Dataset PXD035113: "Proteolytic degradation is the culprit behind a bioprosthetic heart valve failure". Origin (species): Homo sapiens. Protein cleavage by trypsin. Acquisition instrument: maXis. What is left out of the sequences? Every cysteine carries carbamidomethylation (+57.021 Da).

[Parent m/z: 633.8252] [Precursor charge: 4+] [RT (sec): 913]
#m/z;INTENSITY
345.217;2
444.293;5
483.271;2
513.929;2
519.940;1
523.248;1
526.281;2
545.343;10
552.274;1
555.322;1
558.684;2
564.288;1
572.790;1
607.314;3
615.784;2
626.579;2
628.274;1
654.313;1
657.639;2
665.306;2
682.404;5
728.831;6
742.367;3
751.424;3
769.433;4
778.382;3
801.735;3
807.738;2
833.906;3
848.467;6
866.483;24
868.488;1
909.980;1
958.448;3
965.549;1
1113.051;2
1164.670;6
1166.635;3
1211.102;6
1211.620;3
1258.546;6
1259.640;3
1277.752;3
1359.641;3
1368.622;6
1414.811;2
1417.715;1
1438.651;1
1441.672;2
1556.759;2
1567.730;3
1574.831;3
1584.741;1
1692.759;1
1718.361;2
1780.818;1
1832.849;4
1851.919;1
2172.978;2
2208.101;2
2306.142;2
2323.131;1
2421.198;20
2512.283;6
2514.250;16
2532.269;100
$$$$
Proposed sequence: no confident match
Neutral mass: 2531.272 Da